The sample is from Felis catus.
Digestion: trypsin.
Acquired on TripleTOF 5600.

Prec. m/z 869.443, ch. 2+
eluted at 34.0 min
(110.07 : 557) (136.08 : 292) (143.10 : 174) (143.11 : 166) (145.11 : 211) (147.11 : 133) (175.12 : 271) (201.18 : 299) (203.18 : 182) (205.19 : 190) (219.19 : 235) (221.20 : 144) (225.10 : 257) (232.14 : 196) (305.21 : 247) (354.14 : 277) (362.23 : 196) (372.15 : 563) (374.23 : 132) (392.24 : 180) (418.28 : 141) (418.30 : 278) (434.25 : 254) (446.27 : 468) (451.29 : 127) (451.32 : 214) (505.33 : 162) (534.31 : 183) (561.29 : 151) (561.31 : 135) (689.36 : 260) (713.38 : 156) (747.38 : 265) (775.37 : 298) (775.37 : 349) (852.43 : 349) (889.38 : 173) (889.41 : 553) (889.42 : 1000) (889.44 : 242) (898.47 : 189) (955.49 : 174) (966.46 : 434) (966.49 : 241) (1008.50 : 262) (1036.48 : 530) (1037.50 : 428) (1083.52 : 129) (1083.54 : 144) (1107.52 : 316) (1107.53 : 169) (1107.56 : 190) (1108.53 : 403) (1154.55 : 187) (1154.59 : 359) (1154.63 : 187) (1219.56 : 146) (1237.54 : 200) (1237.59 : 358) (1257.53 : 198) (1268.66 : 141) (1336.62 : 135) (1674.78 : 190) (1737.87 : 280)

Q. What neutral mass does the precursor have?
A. 1736.871 Da, from (m/z − 1.00728) × 2.

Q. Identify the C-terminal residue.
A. It is glutamate (E).

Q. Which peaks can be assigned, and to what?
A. y3 +HSE 372.15; b1 +[+304.2054]-G 362.23; b6 898.47; b7 +G 955.49; b9 +AG 1083.54; b10 +A 1154.59; y3-H2O 354.14; y12-H2O 1154.55; immonium H 110.07; tag ion 305.21

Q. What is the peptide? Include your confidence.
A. [+304.2054]-GFGFGQGAGALVHSE
Confidence in the match: 99%
Close rivals: none in contention